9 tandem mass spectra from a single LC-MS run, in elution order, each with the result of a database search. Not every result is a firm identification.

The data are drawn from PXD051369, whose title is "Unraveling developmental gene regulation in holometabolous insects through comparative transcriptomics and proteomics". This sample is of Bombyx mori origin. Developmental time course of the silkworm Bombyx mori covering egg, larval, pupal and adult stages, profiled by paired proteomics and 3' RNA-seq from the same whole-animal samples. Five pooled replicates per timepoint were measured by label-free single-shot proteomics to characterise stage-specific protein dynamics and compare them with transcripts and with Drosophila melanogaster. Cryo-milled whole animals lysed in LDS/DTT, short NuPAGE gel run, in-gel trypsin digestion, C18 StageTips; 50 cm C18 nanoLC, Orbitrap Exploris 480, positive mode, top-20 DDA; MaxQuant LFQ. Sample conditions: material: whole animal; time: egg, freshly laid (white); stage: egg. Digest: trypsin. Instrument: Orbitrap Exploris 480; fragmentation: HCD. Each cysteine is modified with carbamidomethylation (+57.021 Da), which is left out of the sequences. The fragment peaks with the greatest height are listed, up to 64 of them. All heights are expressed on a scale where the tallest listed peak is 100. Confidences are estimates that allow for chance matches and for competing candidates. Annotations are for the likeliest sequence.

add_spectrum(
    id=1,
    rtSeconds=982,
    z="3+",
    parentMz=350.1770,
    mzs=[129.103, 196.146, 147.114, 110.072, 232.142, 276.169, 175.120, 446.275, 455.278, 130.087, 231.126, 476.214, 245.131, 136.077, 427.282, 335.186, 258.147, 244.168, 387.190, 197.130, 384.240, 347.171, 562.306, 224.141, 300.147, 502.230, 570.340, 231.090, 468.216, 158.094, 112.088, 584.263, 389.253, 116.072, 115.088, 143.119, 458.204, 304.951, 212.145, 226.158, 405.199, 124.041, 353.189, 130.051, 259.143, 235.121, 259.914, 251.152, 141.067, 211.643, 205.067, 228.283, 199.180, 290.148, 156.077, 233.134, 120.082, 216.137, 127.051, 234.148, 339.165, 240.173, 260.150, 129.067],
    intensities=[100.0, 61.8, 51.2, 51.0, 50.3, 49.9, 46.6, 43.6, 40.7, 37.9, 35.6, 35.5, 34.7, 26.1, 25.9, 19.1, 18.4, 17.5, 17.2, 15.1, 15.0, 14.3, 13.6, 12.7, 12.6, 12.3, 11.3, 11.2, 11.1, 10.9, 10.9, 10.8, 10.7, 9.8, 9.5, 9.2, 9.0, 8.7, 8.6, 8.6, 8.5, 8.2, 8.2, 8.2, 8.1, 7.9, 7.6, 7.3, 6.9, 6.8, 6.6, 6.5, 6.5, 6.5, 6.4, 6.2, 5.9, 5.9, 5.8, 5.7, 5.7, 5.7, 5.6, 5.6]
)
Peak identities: no assignments
Putative peptide: unassigned

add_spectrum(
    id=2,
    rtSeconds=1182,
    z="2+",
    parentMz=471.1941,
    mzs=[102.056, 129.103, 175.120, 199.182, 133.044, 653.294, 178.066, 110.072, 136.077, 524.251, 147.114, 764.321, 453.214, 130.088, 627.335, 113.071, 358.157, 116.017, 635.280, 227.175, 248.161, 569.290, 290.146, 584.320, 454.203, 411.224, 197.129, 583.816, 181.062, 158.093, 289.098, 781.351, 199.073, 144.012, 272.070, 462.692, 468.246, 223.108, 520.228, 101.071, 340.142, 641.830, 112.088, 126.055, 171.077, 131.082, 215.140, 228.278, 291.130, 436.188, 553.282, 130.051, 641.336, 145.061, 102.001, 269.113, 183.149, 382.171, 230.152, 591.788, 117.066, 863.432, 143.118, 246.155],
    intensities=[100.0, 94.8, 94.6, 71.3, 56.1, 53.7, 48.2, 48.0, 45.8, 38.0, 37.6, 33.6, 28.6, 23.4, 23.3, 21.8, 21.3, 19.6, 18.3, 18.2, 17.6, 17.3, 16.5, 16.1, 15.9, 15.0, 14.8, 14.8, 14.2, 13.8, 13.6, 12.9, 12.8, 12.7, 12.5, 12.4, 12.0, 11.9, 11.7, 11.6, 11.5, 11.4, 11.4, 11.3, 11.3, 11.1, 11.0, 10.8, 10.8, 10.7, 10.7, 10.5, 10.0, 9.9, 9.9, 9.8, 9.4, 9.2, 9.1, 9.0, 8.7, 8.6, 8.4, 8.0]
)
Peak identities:
175.120,y1 +R
290.146,y2 +D
453.214,y3 +Y
524.251,y4 +A
653.294,y5 +E
781.351,y6 +Q
289.098,b2 +CQ
158.093,y1-17
436.188,y3-17
635.280,y5-18
764.321,y6-17
382.171,y6-18^2
272.070,b2-17
133.044,a1
101.071,immonium Q
102.056,immonium E
112.088,immonium R-17
136.077,immonium Y
Putative peptide: CQEAYDR (98%)
Modifications: only the fixed ones
Bond coverage: 6 of 6
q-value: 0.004

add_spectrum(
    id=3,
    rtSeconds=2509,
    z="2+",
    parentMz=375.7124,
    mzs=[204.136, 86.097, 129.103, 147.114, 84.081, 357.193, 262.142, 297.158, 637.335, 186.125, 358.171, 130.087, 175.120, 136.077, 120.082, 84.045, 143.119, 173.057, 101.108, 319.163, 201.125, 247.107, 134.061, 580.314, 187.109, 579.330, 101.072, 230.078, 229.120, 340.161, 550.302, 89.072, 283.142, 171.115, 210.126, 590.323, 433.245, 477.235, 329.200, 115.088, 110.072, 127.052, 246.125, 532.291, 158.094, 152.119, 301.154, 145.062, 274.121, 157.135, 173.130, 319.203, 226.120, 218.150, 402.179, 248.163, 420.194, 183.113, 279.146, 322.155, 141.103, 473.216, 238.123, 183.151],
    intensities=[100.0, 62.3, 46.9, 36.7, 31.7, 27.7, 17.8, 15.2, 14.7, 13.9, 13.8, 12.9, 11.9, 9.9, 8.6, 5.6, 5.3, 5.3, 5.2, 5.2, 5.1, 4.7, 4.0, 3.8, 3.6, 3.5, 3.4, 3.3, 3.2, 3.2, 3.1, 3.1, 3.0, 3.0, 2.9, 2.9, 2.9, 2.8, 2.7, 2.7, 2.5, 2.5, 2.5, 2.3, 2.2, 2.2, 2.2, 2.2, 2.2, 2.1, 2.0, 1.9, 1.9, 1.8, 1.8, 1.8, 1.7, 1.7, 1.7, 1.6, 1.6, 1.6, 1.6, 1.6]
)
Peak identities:
147.114,y1 +K
218.150,y2 +A
319.203,y3 +T
433.245,y4 +N
580.314,y5 +F
637.335,y6 +G
171.115,b2 +LG
129.103,y1-18
130.087,y1-17
201.125,y2-17
143.119,a2
420.194,internal GFNT
84.081,immonium K-17
86.097,immonium L/I
101.108,immonium K
120.082,immonium F
Putative peptide: LGFNTAK (95%)
Modifications: none
Bond coverage: 6 of 6
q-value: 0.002

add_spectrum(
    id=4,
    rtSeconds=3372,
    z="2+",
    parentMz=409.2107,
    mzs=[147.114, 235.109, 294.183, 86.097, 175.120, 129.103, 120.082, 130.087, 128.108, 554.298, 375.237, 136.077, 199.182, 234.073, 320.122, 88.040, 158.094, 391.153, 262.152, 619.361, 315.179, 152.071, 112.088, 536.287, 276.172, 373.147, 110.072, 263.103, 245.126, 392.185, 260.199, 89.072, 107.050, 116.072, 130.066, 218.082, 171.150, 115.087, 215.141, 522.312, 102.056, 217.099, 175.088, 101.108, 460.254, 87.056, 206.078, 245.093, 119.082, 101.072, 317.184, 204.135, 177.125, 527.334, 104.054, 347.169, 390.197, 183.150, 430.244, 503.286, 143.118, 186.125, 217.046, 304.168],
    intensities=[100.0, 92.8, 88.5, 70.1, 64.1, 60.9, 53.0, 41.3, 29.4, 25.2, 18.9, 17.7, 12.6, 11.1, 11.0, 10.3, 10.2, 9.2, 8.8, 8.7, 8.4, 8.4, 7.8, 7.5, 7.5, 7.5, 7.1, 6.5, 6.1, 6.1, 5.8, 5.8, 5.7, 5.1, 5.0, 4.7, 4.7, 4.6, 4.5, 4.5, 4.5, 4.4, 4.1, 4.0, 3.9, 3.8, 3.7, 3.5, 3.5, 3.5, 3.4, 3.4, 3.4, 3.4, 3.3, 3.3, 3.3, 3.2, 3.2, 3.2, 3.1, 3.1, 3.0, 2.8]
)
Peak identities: no assignments
Putative peptide: not identified

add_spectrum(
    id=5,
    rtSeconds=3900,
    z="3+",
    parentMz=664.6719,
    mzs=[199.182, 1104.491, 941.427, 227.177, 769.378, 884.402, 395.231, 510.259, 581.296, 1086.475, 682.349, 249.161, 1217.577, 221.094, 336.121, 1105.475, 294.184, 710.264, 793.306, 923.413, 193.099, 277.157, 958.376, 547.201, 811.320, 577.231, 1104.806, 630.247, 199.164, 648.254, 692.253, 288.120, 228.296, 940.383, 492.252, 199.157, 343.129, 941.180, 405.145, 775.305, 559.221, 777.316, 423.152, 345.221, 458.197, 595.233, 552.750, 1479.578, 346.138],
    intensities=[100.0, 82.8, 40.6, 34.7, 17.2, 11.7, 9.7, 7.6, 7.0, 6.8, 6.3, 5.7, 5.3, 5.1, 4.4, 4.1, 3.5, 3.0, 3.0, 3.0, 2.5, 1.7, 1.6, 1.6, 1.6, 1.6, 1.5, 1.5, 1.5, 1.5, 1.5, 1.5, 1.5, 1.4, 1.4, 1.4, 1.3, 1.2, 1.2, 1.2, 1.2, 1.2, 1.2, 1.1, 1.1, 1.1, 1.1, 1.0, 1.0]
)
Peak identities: no assignments
Putative peptide: no peptide assigned

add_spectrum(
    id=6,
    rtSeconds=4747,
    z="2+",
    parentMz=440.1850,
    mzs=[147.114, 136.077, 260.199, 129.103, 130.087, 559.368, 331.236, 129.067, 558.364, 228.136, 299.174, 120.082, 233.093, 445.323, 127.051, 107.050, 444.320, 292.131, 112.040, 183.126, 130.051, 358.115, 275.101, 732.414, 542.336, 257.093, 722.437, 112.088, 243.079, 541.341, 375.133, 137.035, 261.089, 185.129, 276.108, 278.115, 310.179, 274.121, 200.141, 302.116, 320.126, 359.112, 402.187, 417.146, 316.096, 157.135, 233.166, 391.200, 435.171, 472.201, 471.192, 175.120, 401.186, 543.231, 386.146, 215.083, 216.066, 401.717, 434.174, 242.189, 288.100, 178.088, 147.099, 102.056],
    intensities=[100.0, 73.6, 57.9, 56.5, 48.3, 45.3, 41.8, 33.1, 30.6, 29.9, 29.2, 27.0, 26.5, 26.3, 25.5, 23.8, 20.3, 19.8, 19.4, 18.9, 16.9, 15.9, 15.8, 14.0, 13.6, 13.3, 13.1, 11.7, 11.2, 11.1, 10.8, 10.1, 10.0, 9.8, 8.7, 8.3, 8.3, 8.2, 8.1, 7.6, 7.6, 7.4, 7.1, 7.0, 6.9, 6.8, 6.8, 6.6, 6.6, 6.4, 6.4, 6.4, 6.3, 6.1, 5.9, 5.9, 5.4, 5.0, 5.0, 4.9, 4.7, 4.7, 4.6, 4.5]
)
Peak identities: no assignments
Putative peptide: unknown

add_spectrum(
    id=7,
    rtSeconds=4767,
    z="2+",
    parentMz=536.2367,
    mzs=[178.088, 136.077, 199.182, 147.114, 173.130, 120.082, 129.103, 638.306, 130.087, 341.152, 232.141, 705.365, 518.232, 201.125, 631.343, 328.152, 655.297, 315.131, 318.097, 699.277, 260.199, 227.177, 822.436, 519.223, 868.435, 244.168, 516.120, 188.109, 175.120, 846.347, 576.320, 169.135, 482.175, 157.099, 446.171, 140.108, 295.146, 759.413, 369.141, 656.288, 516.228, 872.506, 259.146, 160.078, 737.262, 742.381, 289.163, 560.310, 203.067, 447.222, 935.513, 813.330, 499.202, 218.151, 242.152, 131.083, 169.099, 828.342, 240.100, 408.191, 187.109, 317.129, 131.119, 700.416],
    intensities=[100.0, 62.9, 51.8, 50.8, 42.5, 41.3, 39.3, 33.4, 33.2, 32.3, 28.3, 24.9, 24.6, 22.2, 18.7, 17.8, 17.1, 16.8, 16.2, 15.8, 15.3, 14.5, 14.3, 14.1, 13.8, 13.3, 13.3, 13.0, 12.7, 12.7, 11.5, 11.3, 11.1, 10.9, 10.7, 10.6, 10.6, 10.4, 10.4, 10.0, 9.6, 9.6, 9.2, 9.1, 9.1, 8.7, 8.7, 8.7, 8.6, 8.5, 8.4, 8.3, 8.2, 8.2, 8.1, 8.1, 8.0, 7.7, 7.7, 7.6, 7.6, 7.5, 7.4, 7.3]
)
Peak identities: no assignments
Putative peptide: unassigned

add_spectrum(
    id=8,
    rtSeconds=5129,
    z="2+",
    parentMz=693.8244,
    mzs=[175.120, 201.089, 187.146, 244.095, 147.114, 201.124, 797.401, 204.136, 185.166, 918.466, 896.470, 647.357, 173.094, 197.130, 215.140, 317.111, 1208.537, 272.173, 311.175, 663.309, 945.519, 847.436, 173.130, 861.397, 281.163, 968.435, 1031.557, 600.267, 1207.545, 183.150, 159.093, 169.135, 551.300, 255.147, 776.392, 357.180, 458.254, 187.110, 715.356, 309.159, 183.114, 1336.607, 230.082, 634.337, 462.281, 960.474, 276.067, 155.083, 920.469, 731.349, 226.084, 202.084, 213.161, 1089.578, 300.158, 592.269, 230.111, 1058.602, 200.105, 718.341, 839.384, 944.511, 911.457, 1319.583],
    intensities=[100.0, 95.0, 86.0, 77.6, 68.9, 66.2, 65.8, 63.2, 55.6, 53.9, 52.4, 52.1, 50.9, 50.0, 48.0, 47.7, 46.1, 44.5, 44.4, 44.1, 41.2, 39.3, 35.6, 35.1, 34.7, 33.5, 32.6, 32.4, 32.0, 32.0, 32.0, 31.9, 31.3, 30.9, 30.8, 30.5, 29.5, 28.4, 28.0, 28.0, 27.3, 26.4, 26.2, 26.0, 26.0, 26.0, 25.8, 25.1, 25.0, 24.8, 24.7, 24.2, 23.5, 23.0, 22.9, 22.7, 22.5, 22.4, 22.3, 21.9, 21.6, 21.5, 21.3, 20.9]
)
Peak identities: no assignments
Putative peptide: unassigned

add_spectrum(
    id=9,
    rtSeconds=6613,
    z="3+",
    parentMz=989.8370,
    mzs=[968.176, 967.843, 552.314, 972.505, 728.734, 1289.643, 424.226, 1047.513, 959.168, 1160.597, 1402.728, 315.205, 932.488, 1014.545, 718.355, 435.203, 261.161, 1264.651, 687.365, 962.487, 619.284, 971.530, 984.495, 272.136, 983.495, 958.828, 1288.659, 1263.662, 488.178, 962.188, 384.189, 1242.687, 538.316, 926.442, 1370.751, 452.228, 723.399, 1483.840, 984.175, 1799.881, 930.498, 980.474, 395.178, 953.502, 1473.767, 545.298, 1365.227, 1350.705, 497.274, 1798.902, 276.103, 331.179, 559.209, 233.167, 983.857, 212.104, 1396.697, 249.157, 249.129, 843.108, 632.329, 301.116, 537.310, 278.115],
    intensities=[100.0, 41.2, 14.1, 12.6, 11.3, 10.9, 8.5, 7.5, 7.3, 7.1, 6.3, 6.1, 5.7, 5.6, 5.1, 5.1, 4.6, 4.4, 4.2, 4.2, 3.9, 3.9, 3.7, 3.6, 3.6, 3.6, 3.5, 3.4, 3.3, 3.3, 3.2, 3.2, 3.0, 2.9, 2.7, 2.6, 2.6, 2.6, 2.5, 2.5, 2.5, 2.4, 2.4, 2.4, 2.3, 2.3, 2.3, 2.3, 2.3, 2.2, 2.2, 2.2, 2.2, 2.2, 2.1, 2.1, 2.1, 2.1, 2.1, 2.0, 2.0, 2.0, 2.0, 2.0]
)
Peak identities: no assignments
Putative peptide: none found